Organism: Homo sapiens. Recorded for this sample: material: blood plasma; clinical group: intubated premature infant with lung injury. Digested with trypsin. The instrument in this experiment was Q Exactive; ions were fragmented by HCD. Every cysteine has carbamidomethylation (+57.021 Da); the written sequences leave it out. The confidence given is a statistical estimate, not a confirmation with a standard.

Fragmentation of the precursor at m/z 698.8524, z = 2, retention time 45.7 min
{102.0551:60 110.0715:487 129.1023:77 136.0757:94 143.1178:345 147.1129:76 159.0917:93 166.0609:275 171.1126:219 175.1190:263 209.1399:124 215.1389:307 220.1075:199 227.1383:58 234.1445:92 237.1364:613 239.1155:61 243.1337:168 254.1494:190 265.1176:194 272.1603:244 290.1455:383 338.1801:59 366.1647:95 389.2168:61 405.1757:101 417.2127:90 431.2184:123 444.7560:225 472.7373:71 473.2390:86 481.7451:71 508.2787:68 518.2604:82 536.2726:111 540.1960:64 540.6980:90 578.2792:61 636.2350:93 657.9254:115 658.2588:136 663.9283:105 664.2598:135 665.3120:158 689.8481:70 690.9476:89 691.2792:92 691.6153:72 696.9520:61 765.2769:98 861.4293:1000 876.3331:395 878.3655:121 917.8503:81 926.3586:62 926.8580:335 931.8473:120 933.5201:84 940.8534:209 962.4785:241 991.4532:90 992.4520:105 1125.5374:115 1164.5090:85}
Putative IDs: {"GITYTPVSSTNEK": "secure"}
Modified residues: none | Chemical formula: C60H97N15O23 | Precursor mass error: +1.5 ppm | Taxon: Homo sapiens | Cleavage: one end was not made by the enzyme | Order not shown by the fragments: G1-I2, P6-V7, S9-E12
What each peak is:
102.0551: E immonium
129.1023: y1-H2O+
136.0757: Y immonium
143.1178: a2+
147.1129: y1+
171.1126: b2+
254.1494: b3-H2O+
272.1603: b3+
366.1647: int. TYT
417.2127: b4-H2O+
431.2184: y8++
472.7373: y9-H2O++
473.2390: y4-H2O+
481.7451: y9++
508.2787: a5+
518.2604: b5-H2O+
536.2726: b5+
578.2792: y5+
665.3120: y6+
689.8481: parent-H2O++
861.4293: y8+
962.4785: y9+
1125.5374: y10+